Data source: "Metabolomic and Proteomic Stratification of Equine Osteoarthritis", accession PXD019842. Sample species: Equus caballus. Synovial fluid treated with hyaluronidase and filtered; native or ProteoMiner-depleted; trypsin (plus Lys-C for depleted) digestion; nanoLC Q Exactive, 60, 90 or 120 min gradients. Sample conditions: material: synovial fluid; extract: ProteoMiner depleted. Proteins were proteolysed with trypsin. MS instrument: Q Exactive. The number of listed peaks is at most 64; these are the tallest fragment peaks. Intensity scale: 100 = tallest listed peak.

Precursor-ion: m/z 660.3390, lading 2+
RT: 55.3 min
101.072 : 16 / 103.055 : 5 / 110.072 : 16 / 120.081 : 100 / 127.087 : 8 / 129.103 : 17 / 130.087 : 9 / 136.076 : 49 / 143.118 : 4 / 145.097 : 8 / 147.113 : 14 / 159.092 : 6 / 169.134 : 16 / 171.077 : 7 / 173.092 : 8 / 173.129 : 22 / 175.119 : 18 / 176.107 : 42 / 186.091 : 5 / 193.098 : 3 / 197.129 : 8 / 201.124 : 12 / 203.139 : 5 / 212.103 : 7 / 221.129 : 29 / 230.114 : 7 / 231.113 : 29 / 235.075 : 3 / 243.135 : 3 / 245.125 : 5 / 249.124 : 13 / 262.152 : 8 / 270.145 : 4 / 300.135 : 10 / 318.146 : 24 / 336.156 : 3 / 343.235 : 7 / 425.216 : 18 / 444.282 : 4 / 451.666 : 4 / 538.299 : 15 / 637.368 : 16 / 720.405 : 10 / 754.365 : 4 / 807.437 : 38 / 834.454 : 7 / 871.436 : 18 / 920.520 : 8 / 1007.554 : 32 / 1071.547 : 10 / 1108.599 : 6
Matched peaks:
- 175.119: y1 +R
- 262.152: y2 +S
- 425.216: y3 +Y
- 538.299: y4 +L
- 637.368: y5 +V
- 871.436: y7 +SM(ox)
- 1071.547: y9 +SL
- 249.124: b2 +FT
- 336.156: b3 +S
- 245.125: y2-17
- 720.405: y6-64
- 807.437: y7-64
- 920.520: y8-64
- 1007.554: y9-64
- 1108.599: y10-64
- 231.113: b2-18
- 318.146: b3-18
- 221.129: a2
- 173.129: internal-SL-28
- 201.124: internal-SL
- 235.075: internal-SM(ox)
- 120.081: Imm-F
- 136.076: Imm-Y
Ranked matches:
1) FTSLSM(ox)VLYSR | 99%
Modifications: oxidation on M6
Formula: C59H94N14O18S
Calculated monoisotopic mass: 1318.6591 Da
Precursor error: +3.3 ppm
Cleavages seen: 8 of 10
Order not fixed by the main ion series: F1-T2, S5-M6